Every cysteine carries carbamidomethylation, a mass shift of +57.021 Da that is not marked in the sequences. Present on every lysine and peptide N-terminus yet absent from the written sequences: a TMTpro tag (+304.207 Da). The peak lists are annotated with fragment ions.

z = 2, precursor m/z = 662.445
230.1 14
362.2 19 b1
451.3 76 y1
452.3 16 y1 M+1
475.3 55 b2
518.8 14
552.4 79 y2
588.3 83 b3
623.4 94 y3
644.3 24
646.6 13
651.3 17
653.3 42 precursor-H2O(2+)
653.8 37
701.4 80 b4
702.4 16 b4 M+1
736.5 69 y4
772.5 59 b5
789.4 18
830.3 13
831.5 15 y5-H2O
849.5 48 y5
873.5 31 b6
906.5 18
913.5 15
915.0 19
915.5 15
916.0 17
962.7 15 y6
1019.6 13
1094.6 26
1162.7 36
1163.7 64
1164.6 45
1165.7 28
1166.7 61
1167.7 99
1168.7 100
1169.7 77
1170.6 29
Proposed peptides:
- GLLLATK (confident)
Mods: only the fixed ones
Elemental formula: C49[13C]14H112N10[15N]4O15
Theoretical neutral mass: 1322.8783 Da
Explained intensity: 50%
Bonds covered: 6 of 6
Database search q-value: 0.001
Species: Homo sapiens
Order not fixed by the main ion series: none

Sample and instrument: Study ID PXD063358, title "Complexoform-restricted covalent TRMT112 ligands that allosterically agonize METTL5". Organism of origin: Homo sapiens. Digestion enzyme: trypsin. Dissociation method: CID. Fragments were measured at unit resolution, so match them within 0.5 m/z.